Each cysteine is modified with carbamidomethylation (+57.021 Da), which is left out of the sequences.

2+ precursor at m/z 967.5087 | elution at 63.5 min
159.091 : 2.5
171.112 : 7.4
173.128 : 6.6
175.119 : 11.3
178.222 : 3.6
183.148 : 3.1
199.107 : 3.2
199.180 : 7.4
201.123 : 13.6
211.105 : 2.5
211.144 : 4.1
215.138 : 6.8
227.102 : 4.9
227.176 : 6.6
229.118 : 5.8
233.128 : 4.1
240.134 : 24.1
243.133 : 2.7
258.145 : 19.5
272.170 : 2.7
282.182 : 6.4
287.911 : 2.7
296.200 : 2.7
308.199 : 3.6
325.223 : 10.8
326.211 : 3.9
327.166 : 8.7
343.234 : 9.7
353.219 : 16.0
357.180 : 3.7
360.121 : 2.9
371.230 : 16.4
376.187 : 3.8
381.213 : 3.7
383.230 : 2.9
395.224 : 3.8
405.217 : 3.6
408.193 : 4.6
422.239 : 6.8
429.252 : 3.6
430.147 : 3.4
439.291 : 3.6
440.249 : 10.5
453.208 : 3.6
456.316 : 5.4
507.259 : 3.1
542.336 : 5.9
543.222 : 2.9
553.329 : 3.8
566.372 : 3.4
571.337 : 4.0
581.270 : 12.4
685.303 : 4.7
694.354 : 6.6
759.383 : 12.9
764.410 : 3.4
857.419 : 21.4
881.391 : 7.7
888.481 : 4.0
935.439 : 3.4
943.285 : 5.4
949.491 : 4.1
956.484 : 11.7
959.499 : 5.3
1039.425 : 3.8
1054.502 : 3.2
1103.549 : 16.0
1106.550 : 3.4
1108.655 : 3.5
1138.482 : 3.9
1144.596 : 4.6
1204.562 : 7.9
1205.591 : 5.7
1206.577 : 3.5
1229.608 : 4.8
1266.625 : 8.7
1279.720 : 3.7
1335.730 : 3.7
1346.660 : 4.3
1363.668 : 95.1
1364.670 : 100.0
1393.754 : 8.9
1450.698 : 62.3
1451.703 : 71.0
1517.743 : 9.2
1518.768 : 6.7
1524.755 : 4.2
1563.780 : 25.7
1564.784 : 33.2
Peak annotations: y1 = 175.119; y3 = 453.208; y5 = 581.270; y6 = 694.354; y7 = 857.419; y8 = 956.484; y9 = 1103.549; y10 = 1266.625; y11 = 1363.668; y12 = 1450.698; y13 = 1563.780; b2 = 171.112; b3 = 258.145; b4 = 371.230; b6 = 571.337; y11-NH3 = 1346.660; b3-H2O = 240.134; b4-H2O = 353.219; b6-H2O = 553.329; b12-H2O = 1335.730; a4 = 343.234; int(SI-CO) = 173.128; int(IL-CO) = 199.180; int(SI) = 201.123; int(IL) = 227.176; int(PYF) = 408.193; int(PYFV) = 507.259; y11+i = 1364.670; y12+i = 1451.703; y13+i = 1564.784
Match: LGSILSPYFVYLGAYDR (very high, 99%)
Mods: none
Precursor error: +2.2 ppm
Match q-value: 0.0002
Protein: Organic cation/carnitine transporter 2 (SLC22A5, O76082)
Neutral mass: 1933.003 Da
Order not fixed by the main ion series: L1-G2, G13-A14, Y15-D16

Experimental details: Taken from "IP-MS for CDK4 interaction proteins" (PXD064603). Taxon: Homo sapiens. The sample: strain: HEK-293T; material: cells; genotype: Flag-CDK4 overexpression; treatment: anti-Flag immunoprecipitation; time: 48 h after transfection; extract: Flag M2-agarose pull-down, SDS-PAGE. Protein digestion was performed with trypsin. Fragmentation: HCD; instrument: Orbitrap Fusion Lumos.